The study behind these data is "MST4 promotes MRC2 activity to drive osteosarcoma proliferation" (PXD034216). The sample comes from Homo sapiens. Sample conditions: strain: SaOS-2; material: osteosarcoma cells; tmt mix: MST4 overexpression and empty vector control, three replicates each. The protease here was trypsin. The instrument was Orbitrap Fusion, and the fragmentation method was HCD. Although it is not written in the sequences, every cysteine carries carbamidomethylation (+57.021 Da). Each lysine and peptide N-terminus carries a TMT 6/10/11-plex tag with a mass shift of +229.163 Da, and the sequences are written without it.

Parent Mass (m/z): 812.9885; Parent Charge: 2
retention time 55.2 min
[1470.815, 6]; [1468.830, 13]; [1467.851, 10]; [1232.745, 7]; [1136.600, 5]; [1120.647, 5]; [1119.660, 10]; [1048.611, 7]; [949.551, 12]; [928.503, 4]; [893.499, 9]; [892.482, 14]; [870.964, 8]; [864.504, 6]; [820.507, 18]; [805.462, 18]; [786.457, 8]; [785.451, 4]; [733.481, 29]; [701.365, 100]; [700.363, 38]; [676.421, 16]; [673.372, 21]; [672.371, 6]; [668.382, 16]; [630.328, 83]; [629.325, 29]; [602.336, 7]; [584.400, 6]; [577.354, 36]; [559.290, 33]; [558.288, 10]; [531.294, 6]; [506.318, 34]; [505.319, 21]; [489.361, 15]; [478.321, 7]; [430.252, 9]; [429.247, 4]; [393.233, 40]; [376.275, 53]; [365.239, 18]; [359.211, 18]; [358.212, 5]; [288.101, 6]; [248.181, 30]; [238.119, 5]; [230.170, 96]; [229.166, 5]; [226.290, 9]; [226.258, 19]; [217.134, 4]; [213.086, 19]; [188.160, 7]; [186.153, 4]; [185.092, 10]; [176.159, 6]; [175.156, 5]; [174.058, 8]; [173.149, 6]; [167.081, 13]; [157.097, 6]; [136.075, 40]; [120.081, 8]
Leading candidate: YLAVESPFLK [very strong, 99%]
Modified residues: only the fixed ones
Formula: C73[13C]8H127N13[15N]2O19
Calculated mass: 1623.9642 Da
Mass error: -1.1 ppm
Protein match: Carnitine O-palmitoyltransferase 1, liver isoform (CPT1A, P50416)
Residues: 666-675
Precursor neutral mass: 1623.962 Da
Order taken from the database: P7-F8
Fragment ions: {"120.081": "immonium F", "136.075": "immonium Y", "230.170": "whole tag", "358.212": "internal PFL", "365.239": "a1", "376.275": "y1", "393.233": "b1", "478.321": "a2", "489.361": "y2", "506.318": "b2", "577.354": "b3", "676.421": "b4", "733.481": "y4", "805.462": "b5", "820.507": "y5", "864.504": "a6", "892.482": "b6", "949.551": "y6", "1048.611": "y7", "1119.660": "y8", "1136.600": "b8", "1232.745": "y9"}